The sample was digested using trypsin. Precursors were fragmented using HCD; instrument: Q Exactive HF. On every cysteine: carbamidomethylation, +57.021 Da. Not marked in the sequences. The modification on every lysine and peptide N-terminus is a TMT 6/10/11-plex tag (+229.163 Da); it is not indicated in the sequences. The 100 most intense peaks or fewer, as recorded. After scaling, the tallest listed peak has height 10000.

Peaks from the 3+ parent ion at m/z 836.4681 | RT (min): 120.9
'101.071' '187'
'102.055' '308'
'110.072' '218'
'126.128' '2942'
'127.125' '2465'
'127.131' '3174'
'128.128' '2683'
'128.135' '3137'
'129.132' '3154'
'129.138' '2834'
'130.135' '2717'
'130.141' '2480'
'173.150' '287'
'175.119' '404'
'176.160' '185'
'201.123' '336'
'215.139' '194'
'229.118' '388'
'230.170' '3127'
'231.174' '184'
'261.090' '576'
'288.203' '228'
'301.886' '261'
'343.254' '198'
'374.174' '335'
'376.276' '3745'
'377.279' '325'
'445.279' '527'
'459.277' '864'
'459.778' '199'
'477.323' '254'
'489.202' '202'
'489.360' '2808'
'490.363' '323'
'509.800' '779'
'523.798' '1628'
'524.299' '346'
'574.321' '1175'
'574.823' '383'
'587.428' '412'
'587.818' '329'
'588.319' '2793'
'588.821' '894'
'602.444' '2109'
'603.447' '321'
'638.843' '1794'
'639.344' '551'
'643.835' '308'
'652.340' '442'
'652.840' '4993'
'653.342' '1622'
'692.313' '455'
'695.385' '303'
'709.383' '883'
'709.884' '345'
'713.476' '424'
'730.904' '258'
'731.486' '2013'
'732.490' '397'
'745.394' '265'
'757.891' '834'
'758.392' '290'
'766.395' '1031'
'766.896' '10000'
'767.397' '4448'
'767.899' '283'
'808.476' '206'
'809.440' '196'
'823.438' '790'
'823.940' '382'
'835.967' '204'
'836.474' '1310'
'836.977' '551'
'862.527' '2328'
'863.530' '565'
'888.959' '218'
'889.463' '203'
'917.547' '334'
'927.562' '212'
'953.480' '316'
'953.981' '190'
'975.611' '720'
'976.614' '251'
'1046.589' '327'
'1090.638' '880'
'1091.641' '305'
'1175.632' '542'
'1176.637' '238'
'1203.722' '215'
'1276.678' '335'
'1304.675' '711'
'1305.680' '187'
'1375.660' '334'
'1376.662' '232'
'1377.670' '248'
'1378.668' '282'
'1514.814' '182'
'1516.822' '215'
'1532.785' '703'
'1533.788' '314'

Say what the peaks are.
- 376.276: y1
- 489.360: y2
- 602.444: y3
- 862.527: y5
- 975.611: y6
- 1090.638: y7
- 1203.722: y8
- 587.428: b1
- 731.486: b3
- 917.547: b5
- 459.277: b5^2+
- 1046.589: b6
- 523.798: b6^2+
- 1175.632: b7
- 588.319: b7^2+
- 1304.675: b8
- 652.840: b8^2+
- 709.383: b9^2+
- 1532.785: b10
- 766.896: b10^2+
- 823.438: b11^2+
- 888.959: b12^2+
- 953.480: b13^2+
- 713.476: b3-H2O
- 643.835: b8-H2O^2+
- 757.891: b10-H2O^2+
- 1276.678: a8
- 201.123: int(ID-CO)
- 229.118: int(ID)
- 261.090: int(ME)
- 374.174: int(IME)
- 489.202: int(DIME)
- 102.055: E immonium
- 230.170: whole tag
- 126.128: reporter ion
- 127.125: reporter ion
- 127.131: reporter ion
- 128.128: reporter ion
- 128.135: reporter ion
- 129.132: reporter ion
- 129.138: reporter ion
- 130.135: reporter ion
- 130.141: reporter ion
- 231.174: whole tag isotope
- 377.279: y1 isotope
- 459.778: b5^2+ isotope
- 490.363: y2 isotope
- 524.299: b6^2+ isotope
- 588.821: b7^2+ isotope
- 603.447: y3 isotope
- 653.342: b8^2+ isotope
- 709.884: b9^2+ isotope
- 732.490: b3 isotope
- 758.392: b10-H2O^2+ isotope
- 767.397: b10^2+ isotope
- 767.899: b10^2+ 2nd isotope
- 823.940: b11^2+ isotope
- 863.530: y5 isotope
- 889.463: b12^2+ isotope
- 953.981: b13^2+ isotope
- 976.614: y6 isotope
- 1091.641: y7 isotope
- 1176.637: b7 isotope
- 1305.680: b8 isotope
- 1533.788: b10 isotope

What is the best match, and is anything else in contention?
KGSGEEEEIDIMELLK
Match confidence: 99%

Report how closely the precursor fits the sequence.
The mass error is +0.6 ppm, as the calculated m/z is 836.4676.

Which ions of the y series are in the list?
y1, y2, y3, y5, y6, y7 and y8.